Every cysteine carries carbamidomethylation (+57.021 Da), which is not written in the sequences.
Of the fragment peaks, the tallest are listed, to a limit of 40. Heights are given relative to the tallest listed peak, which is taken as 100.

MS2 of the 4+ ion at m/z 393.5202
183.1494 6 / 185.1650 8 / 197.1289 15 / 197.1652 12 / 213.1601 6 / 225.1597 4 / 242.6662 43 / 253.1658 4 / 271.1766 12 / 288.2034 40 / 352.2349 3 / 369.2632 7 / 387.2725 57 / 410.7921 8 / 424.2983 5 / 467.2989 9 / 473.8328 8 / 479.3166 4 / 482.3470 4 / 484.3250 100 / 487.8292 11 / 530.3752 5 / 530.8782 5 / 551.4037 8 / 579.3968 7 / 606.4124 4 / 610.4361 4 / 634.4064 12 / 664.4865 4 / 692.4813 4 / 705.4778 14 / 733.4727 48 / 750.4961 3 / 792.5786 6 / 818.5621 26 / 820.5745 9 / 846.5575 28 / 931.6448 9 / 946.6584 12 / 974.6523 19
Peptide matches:
  KIVIRPLPGLPVIR: probable, 90%
Monoisotopic mass: 1570.0447 Da
Measured neutral mass: 1570.052 Da
Order not fixed by the main ion series: K1-R5, P6-L7, P8-G9, I13-R14
Identified fragments:
* 484.3250 = y4
* 387.2725 = y3
* 242.6662 = y4++
* 288.2034 = y2
* 974.6523 = b9
* 197.1289 = internal PV
* 946.6584 = a9
* 271.1766 = y2-NH3
* 487.8292 = b9++
* 820.5745 = b7
* 467.2989 = y4-NH3
* 185.1650 = internal IV-CO
* 410.7921 = b7++
* 369.2632 = y3-H2O
* 792.5786 = a7
* 213.1601 = internal IV
* 482.3470 = internal IVIR
* 610.4361 = b5
* 225.1597 = b2-NH3
* 479.3166 = b9-NH3++

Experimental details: Urea denaturation, TCEP reduction, chloroacetamide alkylation, LysC and trypsin digestion, C18 stage-tip desalting; nanoLC (C18, 120 min gradient) on Q Exactive, DDA, HCD. Conditions of this sample: organism: Escherichia coli prey with Bdellovibrio bacteriovorus predator; strain: B. bacteriovorus HD100 Δbd0875 on E. coli S17-1; material: empty bdelloplasts enriched by Percoll gradient; genotype: predator deletion of bd0875 (MIDAS adhesin). The peptides come from proteins digested with trypsin. Measured on Q Exactive (HCD).